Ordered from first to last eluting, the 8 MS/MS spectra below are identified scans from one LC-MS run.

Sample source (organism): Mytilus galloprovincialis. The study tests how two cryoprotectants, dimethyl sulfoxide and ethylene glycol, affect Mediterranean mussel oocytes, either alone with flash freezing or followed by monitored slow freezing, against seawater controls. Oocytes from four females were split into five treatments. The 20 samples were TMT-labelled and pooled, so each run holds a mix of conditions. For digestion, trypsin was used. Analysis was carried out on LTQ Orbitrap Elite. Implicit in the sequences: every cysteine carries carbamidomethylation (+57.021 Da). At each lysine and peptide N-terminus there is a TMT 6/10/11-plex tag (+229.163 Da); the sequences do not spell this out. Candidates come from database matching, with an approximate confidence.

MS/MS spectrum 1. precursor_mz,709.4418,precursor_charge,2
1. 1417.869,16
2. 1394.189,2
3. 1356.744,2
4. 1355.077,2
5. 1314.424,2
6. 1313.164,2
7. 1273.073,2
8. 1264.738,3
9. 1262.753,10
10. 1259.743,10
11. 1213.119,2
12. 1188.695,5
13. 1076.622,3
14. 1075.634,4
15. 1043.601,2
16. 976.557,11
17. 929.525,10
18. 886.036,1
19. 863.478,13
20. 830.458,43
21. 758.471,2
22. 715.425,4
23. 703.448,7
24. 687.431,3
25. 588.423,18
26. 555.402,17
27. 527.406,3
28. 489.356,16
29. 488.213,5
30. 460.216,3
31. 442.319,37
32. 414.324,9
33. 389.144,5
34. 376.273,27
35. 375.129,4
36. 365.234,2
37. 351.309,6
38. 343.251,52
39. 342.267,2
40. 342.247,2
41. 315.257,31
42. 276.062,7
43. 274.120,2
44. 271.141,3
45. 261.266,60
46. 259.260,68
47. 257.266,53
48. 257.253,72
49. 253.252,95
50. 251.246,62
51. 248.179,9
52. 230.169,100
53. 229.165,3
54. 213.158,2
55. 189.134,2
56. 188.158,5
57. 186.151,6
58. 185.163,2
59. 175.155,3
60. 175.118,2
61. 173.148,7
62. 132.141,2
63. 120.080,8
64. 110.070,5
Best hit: LVLCDVLK
Probability: 99%
Bond coverage: 7 of 7; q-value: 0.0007; From protein: Glutamine synthetase (MGAL_10B038405, A0A8B6F225); Residues: 121-128; Residues the ladder does not order: none
Peak labels:
1. 1417.869,16 [precursor]
2. 1394.189,2 [none]
3. 1356.744,2 [none]
4. 1355.077,2 [none]
5. 1314.424,2 [none]
6. 1313.164,2 [none]
7. 1273.073,2 [none]
8. 1264.738,3 [none]
9. 1262.753,10 [none]
10. 1259.743,10 [none]
11. 1213.119,2 [none]
12. 1188.695,5 [none]
13. 1076.622,3 [none]
14. 1075.634,4 [y7]
15. 1043.601,2 [none]
16. 976.557,11 [y6]
17. 929.525,10 [b6]
18. 886.036,1 [none]
19. 863.478,13 [y5]
20. 830.458,43 [b5]
21. 758.471,2 [none]
22. 715.425,4 [b4]
23. 703.448,7 [y4]
24. 687.431,3 [none]
25. 588.423,18 [y3]
26. 555.402,17 [b3]
27. 527.406,3 [a3]
28. 489.356,16 [y2]
29. 488.213,5 [internal VLCD]
30. 460.216,3 [none]
31. 442.319,37 [b2]
32. 414.324,9 [a2]
33. 389.144,5 [internal LCD]
34. 376.273,27 [y1]
35. 375.129,4 [internal CDV]
36. 365.234,2 [none]
37. 351.309,6 [none]
38. 343.251,52 [b1]
39. 342.267,2 [none]
40. 342.247,2 [none]
41. 315.257,31 [a1]
42. 276.062,7 [none]
43. 274.120,2 [none]
44. 271.141,3 [none]
45. 261.266,60 [none]
46. 259.260,68 [none]
47. 257.266,53 [none]
48. 257.253,72 [none]
49. 253.252,95 [none]
50. 251.246,62 [none]
51. 248.179,9 [none]
52. 230.169,100 [whole tag]
53. 229.165,3 [none]
54. 213.158,2 [none]
55. 189.134,2 [none]
56. 188.158,5 [none]
57. 186.151,6 [none]
58. 185.163,2 [none]
59. 175.155,3 [none]
60. 175.118,2 [none]
61. 173.148,7 [none]
62. 132.141,2 [none]
63. 120.080,8 [none]
64. 110.070,5 [none]

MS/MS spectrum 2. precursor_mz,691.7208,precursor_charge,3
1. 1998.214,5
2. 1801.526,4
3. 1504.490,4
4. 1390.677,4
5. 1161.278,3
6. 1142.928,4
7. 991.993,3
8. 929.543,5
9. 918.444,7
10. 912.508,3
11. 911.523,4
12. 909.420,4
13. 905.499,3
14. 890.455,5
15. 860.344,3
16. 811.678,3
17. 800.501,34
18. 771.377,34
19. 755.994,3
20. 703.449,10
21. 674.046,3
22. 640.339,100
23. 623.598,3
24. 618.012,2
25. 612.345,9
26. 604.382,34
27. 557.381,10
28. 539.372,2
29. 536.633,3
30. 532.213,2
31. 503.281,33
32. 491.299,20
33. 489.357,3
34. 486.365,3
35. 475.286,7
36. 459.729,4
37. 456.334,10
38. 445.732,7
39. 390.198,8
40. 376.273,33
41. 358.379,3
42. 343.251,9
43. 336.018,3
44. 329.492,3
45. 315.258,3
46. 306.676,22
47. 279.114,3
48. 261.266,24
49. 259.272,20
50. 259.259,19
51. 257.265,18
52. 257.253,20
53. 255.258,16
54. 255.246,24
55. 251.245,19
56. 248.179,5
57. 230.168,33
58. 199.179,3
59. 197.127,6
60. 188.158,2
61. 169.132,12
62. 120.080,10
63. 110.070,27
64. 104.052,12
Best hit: CLHMFLIEPVIDK
Probability: 99%
Bond coverage: 11 of 12; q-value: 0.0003; From protein: Sorting nexin-3 (MGAL_10B035905, A0A8B6CN16); Residues: 140-152; Residues the ladder does not order: none
Peak labels:
1. 1998.214,5 [none]
2. 1801.526,4 [none]
3. 1504.490,4 [none]
4. 1390.677,4 [none]
5. 1161.278,3 [none]
6. 1142.928,4 [none]
7. 991.993,3 [none]
8. 929.543,5 [y6]
9. 918.444,7 [b5]
10. 912.508,3 [none]
11. 911.523,4 [none]
12. 909.420,4 [none]
13. 905.499,3 [none]
14. 890.455,5 [a5]
15. 860.344,3 [none]
16. 811.678,3 [none]
17. 800.501,34 [y5]
18. 771.377,34 [b4]
19. 755.994,3 [none]
20. 703.449,10 [y4]
21. 674.046,3 [none]
22. 640.339,100 [b3]
23. 623.598,3 [none]
24. 618.012,2 [none]
25. 612.345,9 [a3]
26. 604.382,34 [y3]
27. 557.381,10 [none]
28. 539.372,2 [none]
29. 536.633,3 [none]
30. 532.213,2 [none]
31. 503.281,33 [b2]
32. 491.299,20 [y2]
33. 489.357,3 [none]
34. 486.365,3 [none]
35. 475.286,7 [a2]
36. 459.729,4 [b5(2+)]
37. 456.334,10 [none]
38. 445.732,7 [none]
39. 390.198,8 [b1]
40. 376.273,33 [y1]
41. 358.379,3 [none]
42. 343.251,9 [none]
43. 336.018,3 [none]
44. 329.492,3 [none]
45. 315.258,3 [none]
46. 306.676,22 [none]
47. 279.114,3 [internal MF]
48. 261.266,24 [none]
49. 259.272,20 [none]
50. 259.259,19 [none]
51. 257.265,18 [none]
52. 257.253,20 [none]
53. 255.258,16 [none]
54. 255.246,24 [none]
55. 251.245,19 [none]
56. 248.179,5 [none]
57. 230.168,33 [whole tag]
58. 199.179,3 [none]
59. 197.127,6 [internal PV]
60. 188.158,2 [none]
61. 169.132,12 [internal PV-28]
62. 120.080,10 [imm F]
63. 110.070,27 [imm H]
64. 104.052,12 [imm M]

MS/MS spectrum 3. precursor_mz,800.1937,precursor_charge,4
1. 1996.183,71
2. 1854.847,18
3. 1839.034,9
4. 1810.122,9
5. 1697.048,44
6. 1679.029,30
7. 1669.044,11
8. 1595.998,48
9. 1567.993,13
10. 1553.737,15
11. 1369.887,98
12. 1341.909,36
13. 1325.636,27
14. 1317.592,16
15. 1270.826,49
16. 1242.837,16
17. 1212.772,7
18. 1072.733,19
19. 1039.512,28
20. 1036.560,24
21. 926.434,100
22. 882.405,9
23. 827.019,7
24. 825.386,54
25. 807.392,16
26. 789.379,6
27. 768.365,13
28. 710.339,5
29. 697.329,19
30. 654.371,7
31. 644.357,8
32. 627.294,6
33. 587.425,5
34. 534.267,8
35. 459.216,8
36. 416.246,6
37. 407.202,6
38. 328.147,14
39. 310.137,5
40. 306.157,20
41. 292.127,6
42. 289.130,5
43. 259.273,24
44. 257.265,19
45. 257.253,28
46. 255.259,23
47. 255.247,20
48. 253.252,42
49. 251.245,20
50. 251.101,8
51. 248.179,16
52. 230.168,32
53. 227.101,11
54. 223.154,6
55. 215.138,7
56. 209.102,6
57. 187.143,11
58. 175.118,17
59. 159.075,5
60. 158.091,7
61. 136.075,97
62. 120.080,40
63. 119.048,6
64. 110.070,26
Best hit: KKQPTVPETLADYITGAYVEMR
Probability: 99%
Bond coverage: 17 of 21; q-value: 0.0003; From protein: DNA replication licensing factor MCM7 (MCM7, A0A8B6GN57); Residues: 570-591; Residues the ladder does not order: K2-Q3, P4-T5, P7-E8, V19-E20
Peak labels:
1. 1996.183,71 [b12]
2. 1854.847,18 [none]
3. 1839.034,9 [none]
4. 1810.122,9 [b10]
5. 1697.048,44 [b9]
6. 1679.029,30 [b9-18]
7. 1669.044,11 [a9]
8. 1595.998,48 [b8]
9. 1567.993,13 [a8]
10. 1553.737,15 [none]
11. 1369.887,98 [b6]
12. 1341.909,36 [a6]
13. 1325.636,27 [none]
14. 1317.592,16 [y11]
15. 1270.826,49 [b5]
16. 1242.837,16 [a5]
17. 1212.772,7 [none]
18. 1072.733,19 [b3]
19. 1039.512,28 [y9]
20. 1036.560,24 [none]
21. 926.434,100 [y8]
22. 882.405,9 [none]
23. 827.019,7 [none]
24. 825.386,54 [y7]
25. 807.392,16 [none]
26. 789.379,6 [none]
27. 768.365,13 [y6]
28. 710.339,5 [none]
29. 697.329,19 [y5]
30. 654.371,7 [none]
31. 644.357,8 [none]
32. 627.294,6 [internal PETLAD]
33. 587.425,5 [b1]
34. 534.267,8 [y4]
35. 459.216,8 [none]
36. 416.246,6 [none]
37. 407.202,6 [none]
38. 328.147,14 [internal PET]
39. 310.137,5 [internal PET-18]
40. 306.157,20 [y2]
41. 292.127,6 [internal GAY]
42. 289.130,5 [y2-17]
43. 259.273,24 [none]
44. 257.265,19 [none]
45. 257.253,28 [none]
46. 255.259,23 [none]
47. 255.247,20 [none]
48. 253.252,42 [none]
49. 251.245,20 [none]
50. 251.101,8 [none]
51. 248.179,16 [none]
52. 230.168,32 [whole tag]
53. 227.101,11 [internal PE]
54. 223.154,6 [none]
55. 215.138,7 [internal TL]
56. 209.102,6 [none]
57. 187.143,11 [internal TL-28]
58. 175.118,17 [y1]
59. 159.075,5 [internal TG]
60. 158.091,7 [y1-17]
61. 136.075,97 [imm Y]
62. 120.080,40 [none]
63. 119.048,6 [none]
64. 110.070,26 [none]

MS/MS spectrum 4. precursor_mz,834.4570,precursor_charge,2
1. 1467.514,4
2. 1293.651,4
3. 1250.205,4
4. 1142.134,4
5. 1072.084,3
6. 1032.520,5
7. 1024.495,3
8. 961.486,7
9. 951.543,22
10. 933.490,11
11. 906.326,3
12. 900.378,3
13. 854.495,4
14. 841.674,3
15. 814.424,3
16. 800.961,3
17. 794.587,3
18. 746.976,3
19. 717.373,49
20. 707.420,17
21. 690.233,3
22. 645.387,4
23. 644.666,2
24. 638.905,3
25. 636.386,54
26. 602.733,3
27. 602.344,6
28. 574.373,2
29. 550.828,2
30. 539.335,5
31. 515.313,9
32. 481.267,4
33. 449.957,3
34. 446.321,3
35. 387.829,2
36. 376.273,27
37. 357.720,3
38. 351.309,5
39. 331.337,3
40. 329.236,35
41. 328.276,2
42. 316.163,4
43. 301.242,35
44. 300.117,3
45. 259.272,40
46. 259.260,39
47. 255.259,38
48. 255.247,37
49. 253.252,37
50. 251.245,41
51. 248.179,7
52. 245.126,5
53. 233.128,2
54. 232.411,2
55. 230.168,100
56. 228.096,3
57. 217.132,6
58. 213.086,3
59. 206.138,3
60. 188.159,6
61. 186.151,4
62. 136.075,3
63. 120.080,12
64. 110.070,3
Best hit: VWSDPFAPYK
Probability: 99%
Bond coverage: 9 of 9; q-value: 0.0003; From protein: Small integral membrane protein 20 (MGAL_10B041750, A0A8B6DZZ1); Residues: 58-67; Residues the ladder does not order: none
Peak labels:
1. 1467.514,4 [none]
2. 1293.651,4 [none]
3. 1250.205,4 [none]
4. 1142.134,4 [none]
5. 1072.084,3 [none]
6. 1032.520,5 [b7]
7. 1024.495,3 [none]
8. 961.486,7 [b6]
9. 951.543,22 [y6]
10. 933.490,11 [a6]
11. 906.326,3 [none]
12. 900.378,3 [none]
13. 854.495,4 [y5]
14. 841.674,3 [none]
15. 814.424,3 [b5]
16. 800.961,3 [none]
17. 794.587,3 [none]
18. 746.976,3 [none]
19. 717.373,49 [b4]
20. 707.420,17 [y4]
21. 690.233,3 [none]
22. 645.387,4 [none]
23. 644.666,2 [none]
24. 638.905,3 [none]
25. 636.386,54 [y3]
26. 602.733,3 [none]
27. 602.344,6 [b3]
28. 574.373,2 [none]
29. 550.828,2 [none]
30. 539.335,5 [y2]
31. 515.313,9 [b2]
32. 481.267,4 [none]
33. 449.957,3 [none]
34. 446.321,3 [none]
35. 387.829,2 [none]
36. 376.273,27 [y1]
37. 357.720,3 [none]
38. 351.309,5 [none]
39. 331.337,3 [none]
40. 329.236,35 [b1]
41. 328.276,2 [none]
42. 316.163,4 [internal PFA]
43. 301.242,35 [a1]
44. 300.117,3 [internal SDP]
45. 259.272,40 [none]
46. 259.260,39 [none]
47. 255.259,38 [none]
48. 255.247,37 [none]
49. 253.252,37 [none]
50. 251.245,41 [none]
51. 248.179,7 [none]
52. 245.126,5 [none]
53. 233.128,2 [none]
54. 232.411,2 [none]
55. 230.168,100 [whole tag]
56. 228.096,3 [none]
57. 217.132,6 [none]
58. 213.086,3 [none]
59. 206.138,3 [none]
60. 188.159,6 [none]
61. 186.151,4 [none]
62. 136.075,3 [imm Y]
63. 120.080,12 [imm F]
64. 110.070,3 [none]

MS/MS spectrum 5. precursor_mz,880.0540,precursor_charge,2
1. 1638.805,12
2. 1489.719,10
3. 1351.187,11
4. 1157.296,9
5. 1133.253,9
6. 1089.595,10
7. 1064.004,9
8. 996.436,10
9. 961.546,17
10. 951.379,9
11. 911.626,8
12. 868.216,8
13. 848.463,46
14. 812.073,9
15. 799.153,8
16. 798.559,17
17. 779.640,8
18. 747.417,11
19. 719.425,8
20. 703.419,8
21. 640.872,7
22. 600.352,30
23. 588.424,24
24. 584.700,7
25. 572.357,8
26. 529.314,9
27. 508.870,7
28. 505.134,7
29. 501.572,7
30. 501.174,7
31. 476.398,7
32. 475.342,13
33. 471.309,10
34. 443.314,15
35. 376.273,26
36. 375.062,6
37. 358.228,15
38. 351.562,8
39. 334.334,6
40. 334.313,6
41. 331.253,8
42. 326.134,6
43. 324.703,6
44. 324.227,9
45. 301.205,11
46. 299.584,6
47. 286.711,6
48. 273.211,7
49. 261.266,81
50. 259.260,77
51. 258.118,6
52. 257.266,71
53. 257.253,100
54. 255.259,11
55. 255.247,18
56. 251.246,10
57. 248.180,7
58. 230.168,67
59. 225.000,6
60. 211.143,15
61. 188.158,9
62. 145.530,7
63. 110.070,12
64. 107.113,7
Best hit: AGIEFTLPILVK
Probability: 99%
Bond coverage: 10 of 11; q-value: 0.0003; From protein: Lysosome-associated membrane glycoprotein 5 (MGAL_10B004099, A0A8B6HCL9); Residues: 300-311; Residues the ladder does not order: P8-I9
Peak labels:
1. 1638.805,12 [none]
2. 1489.719,10 [none]
3. 1351.187,11 [none]
4. 1157.296,9 [none]
5. 1133.253,9 [none]
6. 1089.595,10 [none]
7. 1064.004,9 [none]
8. 996.436,10 [none]
9. 961.546,17 [b7]
10. 951.379,9 [none]
11. 911.626,8 [none]
12. 868.216,8 [none]
13. 848.463,46 [b6]
14. 812.073,9 [none]
15. 799.153,8 [none]
16. 798.559,17 [y5]
17. 779.640,8 [none]
18. 747.417,11 [b5]
19. 719.425,8 [a5]
20. 703.419,8 [none]
21. 640.872,7 [none]
22. 600.352,30 [b4]
23. 588.424,24 [y3]
24. 584.700,7 [none]
25. 572.357,8 [a4]
26. 529.314,9 [none]
27. 508.870,7 [none]
28. 505.134,7 [none]
29. 501.572,7 [none]
30. 501.174,7 [none]
31. 476.398,7 [none]
32. 475.342,13 [y2]
33. 471.309,10 [b3]
34. 443.314,15 [a3]
35. 376.273,26 [y1]
36. 375.062,6 [none]
37. 358.228,15 [b2]
38. 351.562,8 [none]
39. 334.334,6 [none]
40. 334.313,6 [none]
41. 331.253,8 [none]
42. 326.134,6 [none]
43. 324.703,6 [none]
44. 324.227,9 [internal LPI]
45. 301.205,11 [b1]
46. 299.584,6 [none]
47. 286.711,6 [none]
48. 273.211,7 [a1]
49. 261.266,81 [none]
50. 259.260,77 [none]
51. 258.118,6 [none]
52. 257.266,71 [none]
53. 257.253,100 [none]
54. 255.259,11 [none]
55. 255.247,18 [none]
56. 251.246,10 [none]
57. 248.180,7 [none]
58. 230.168,67 [whole tag]
59. 225.000,6 [none]
60. 211.143,15 [none]
61. 188.158,9 [none]
62. 145.530,7 [none]
63. 110.070,12 [none]
64. 107.113,7 [none]

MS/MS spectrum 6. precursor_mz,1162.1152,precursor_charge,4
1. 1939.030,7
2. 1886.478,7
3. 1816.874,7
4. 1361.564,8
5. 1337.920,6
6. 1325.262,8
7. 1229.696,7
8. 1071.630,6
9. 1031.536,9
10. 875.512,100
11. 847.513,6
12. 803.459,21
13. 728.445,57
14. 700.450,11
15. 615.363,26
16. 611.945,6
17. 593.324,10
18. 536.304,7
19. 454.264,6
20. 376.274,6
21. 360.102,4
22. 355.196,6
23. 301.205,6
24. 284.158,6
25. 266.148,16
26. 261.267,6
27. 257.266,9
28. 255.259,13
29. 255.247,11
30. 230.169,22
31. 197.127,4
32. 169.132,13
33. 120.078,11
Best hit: ALSGGIFPVSAVLADDEVMLTIKPGEHGSTYGGNPLGCK
Probability: 90%
Bond coverage: 11 of 38; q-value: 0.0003; Residues the ladder does not order: L2-G5, P8-V9, S10-A11, V12-Y31, G32-N34, P35-L36
Peak labels:
1. 1939.030,7 [none]
2. 1886.478,7 [none]
3. 1816.874,7 [none]
4. 1361.564,8 [none]
5. 1337.920,6 [none]
6. 1325.262,8 [none]
7. 1229.696,7 [b11]
8. 1071.630,6 [b9]
9. 1031.536,9 [y8]
10. 875.512,100 [b7]
11. 847.513,6 [a7]
12. 803.459,21 [y5]
13. 728.445,57 [b6]
14. 700.450,11 [a6]
15. 615.363,26 [b5]
16. 611.945,6 [none]
17. 593.324,10 [y3]
18. 536.304,7 [y2]
19. 454.264,6 [internal PVSAV]
20. 376.274,6 [y1]
21. 360.102,4 [internal DDE]
22. 355.196,6 [internal PVSA]
23. 301.205,6 [b1]
24. 284.158,6 [internal PVS]
25. 266.148,16 [internal PVS-18]
26. 261.267,6 [none]
27. 257.266,9 [none]
28. 255.259,13 [none]
29. 255.247,11 [none]
30. 230.169,22 [whole tag]
31. 197.127,4 [internal PV]
32. 169.132,13 [internal PV-28]
33. 120.078,11 [imm F]

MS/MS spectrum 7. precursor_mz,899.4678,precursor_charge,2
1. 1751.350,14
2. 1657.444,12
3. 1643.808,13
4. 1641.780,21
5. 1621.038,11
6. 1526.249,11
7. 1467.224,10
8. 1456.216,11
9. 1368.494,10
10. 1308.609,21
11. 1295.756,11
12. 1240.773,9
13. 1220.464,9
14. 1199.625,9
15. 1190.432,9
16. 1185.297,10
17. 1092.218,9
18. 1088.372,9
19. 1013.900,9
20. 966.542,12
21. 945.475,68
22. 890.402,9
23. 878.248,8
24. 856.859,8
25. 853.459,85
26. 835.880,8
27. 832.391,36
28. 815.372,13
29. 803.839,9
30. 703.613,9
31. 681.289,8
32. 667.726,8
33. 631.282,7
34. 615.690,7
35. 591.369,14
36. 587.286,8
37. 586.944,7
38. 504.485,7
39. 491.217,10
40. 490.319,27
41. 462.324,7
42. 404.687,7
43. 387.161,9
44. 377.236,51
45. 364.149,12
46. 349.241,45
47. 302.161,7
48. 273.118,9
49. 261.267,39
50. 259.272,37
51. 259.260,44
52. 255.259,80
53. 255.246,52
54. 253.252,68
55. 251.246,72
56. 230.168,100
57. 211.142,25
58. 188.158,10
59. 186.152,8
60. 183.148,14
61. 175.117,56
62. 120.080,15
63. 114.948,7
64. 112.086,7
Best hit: FLTFDLPLMSNDR
Probability: 99%
Bond coverage: 7 of 12; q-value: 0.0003; From protein: CUB domain-containing protein (MGAL_10B025430, A0A8B6HQM2); Residues: 155-167; Residues the ladder does not order: F4-D5, P7-M9, S10-D12
Peak labels:
1. 1751.350,14 [none]
2. 1657.444,12 [none]
3. 1643.808,13 [none]
4. 1641.780,21 [none]
5. 1621.038,11 [none]
6. 1526.249,11 [none]
7. 1467.224,10 [none]
8. 1456.216,11 [none]
9. 1368.494,10 [none]
10. 1308.609,21 [y11]
11. 1295.756,11 [none]
12. 1240.773,9 [none]
13. 1220.464,9 [none]
14. 1199.625,9 [none]
15. 1190.432,9 [none]
16. 1185.297,10 [none]
17. 1092.218,9 [none]
18. 1088.372,9 [none]
19. 1013.900,9 [none]
20. 966.542,12 [b6]
21. 945.475,68 [y8]
22. 890.402,9 [none]
23. 878.248,8 [none]
24. 856.859,8 [none]
25. 853.459,85 [b5]
26. 835.880,8 [none]
27. 832.391,36 [y7]
28. 815.372,13 [y7-17]
29. 803.839,9 [none]
30. 703.613,9 [none]
31. 681.289,8 [none]
32. 667.726,8 [none]
33. 631.282,7 [none]
34. 615.690,7 [none]
35. 591.369,14 [b3]
36. 587.286,8 [none]
37. 586.944,7 [none]
38. 504.485,7 [none]
39. 491.217,10 [y4]
40. 490.319,27 [b2]
41. 462.324,7 [a2]
42. 404.687,7 [none]
43. 387.161,9 [y3-17]
44. 377.236,51 [b1]
45. 364.149,12 [internal TFD]
46. 349.241,45 [a1]
47. 302.161,7 [none]
48. 273.118,9 [y2-17]
49. 261.267,39 [none]
50. 259.272,37 [none]
51. 259.260,44 [none]
52. 255.259,80 [none]
53. 255.246,52 [none]
54. 253.252,68 [none]
55. 251.246,72 [none]
56. 230.168,100 [whole tag]
57. 211.142,25 [none]
58. 188.158,10 [none]
59. 186.152,8 [none]
60. 183.148,14 [none]
61. 175.117,56 [y1]
62. 120.080,15 [imm F]
63. 114.948,7 [none]
64. 112.086,7 [imm R-17]

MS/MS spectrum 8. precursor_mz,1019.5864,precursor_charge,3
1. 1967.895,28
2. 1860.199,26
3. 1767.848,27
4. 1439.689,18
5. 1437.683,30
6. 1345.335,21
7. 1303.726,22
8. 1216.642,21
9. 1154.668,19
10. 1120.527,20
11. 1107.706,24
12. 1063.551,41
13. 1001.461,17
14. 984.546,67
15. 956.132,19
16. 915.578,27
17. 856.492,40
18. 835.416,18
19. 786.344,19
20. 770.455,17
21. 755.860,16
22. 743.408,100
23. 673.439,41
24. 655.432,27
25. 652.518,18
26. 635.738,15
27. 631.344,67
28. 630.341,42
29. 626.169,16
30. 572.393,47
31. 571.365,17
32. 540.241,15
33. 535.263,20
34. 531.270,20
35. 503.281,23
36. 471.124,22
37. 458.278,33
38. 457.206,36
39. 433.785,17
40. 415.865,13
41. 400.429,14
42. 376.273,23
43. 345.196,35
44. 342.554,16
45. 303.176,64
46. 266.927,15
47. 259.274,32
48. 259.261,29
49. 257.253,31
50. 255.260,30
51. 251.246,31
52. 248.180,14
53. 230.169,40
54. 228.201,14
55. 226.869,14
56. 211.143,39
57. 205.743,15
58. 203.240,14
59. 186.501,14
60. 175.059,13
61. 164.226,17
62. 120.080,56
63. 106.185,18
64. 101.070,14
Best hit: DIIGDLQFTSQPLILSATLQTPVK
Probability: 90%
Bond coverage: 9 of 23; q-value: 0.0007; From protein: Vitellinogen open beta-sheet domain-containing protein (MGAL_10B011716, A0A8B6HL13); Residues: 1630-1653; Residues the ladder does not order: G4-D5, F8-Q20, P22-V23
Peak labels:
1. 1967.895,28 [none]
2. 1860.199,26 [none]
3. 1767.848,27 [none]
4. 1439.689,18 [none]
5. 1437.683,30 [none]
6. 1345.335,21 [none]
7. 1303.726,22 [none]
8. 1216.642,21 [none]
9. 1154.668,19 [none]
10. 1120.527,20 [none]
11. 1107.706,24 [none]
12. 1063.551,41 [none]
13. 1001.461,17 [none]
14. 984.546,67 [b7]
15. 956.132,19 [none]
16. 915.578,27 [none]
17. 856.492,40 [b6]
18. 835.416,18 [none]
19. 786.344,19 [none]
20. 770.455,17 [none]
21. 755.860,16 [none]
22. 743.408,100 [b5]
23. 673.439,41 [y4]
24. 655.432,27 [y4-18]
25. 652.518,18 [none]
26. 635.738,15 [none]
27. 631.344,67 [none]
28. 630.341,42 [none]
29. 626.169,16 [none]
30. 572.393,47 [y3]
31. 571.365,17 [b3]
32. 540.241,15 [none]
33. 535.263,20 [none]
34. 531.270,20 [none]
35. 503.281,23 [none]
36. 471.124,22 [none]
37. 458.278,33 [b2]
38. 457.206,36 [none]
39. 433.785,17 [none]
40. 415.865,13 [none]
41. 400.429,14 [none]
42. 376.273,23 [y1]
43. 345.196,35 [b1]
44. 342.554,16 [none]
45. 303.176,64 [none]
46. 266.927,15 [none]
47. 259.274,32 [none]
48. 259.261,29 [none]
49. 257.253,31 [none]
50. 255.260,30 [none]
51. 251.246,31 [none]
52. 248.180,14 [none]
53. 230.169,40 [whole tag]
54. 228.201,14 [none]
55. 226.869,14 [none]
56. 211.143,39 [none]
57. 205.743,15 [none]
58. 203.240,14 [none]
59. 186.501,14 [none]
60. 175.059,13 [none]
61. 164.226,17 [none]
62. 120.080,56 [imm F]
63. 106.185,18 [none]
64. 101.070,14 [imm Q]